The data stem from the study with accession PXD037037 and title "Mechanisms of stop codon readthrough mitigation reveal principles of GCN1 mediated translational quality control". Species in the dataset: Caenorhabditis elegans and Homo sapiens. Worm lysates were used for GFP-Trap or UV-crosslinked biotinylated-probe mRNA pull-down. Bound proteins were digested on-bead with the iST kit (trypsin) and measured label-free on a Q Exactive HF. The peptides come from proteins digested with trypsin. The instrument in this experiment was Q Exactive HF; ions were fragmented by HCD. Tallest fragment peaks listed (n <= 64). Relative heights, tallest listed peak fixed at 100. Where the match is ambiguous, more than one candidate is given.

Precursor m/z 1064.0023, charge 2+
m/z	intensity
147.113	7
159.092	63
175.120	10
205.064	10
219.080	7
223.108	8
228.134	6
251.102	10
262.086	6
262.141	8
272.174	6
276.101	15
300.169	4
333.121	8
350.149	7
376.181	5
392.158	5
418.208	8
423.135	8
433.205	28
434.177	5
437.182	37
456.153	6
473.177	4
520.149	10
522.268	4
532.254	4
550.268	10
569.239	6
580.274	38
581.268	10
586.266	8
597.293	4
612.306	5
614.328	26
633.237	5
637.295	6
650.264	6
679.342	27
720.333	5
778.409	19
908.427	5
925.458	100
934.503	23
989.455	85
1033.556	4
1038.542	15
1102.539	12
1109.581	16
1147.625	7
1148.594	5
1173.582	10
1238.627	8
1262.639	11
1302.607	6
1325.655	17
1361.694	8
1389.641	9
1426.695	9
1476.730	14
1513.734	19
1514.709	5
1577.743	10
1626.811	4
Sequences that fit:
  SYWLSTSEAIPMM(ox)PVNER | 55%
  SYWLSTSEAIPM(ox)MPVNER | 40%
Same sequence; the site is what is uncertain.
From protein: Collagen alpha-2(IV) chain (let-2, P17140) | Species: Caenorhabditis elegans | Precursor neutral mass: 2125.990 Da
Ion assignments for the leading candidate: y1 175.120, y3 418.208, y5 614.328, y8 989.455, y9 1102.539, y10 1173.582, y11 1302.607, y12 1389.641, y14 1577.743, b2 251.102, b3 437.182, b4 550.268, b5 637.295, y5-17 597.293, y8-64 925.458, y9-64 1038.542, y10-64 1109.581, y11-64 1238.627, y12-64 1325.655, y13-64 1426.695, y14-64 1513.734, y15-64 1626.811, b4-18 532.254, b6-18 720.333, a2 223.108, a4 522.268, imm. W 159.092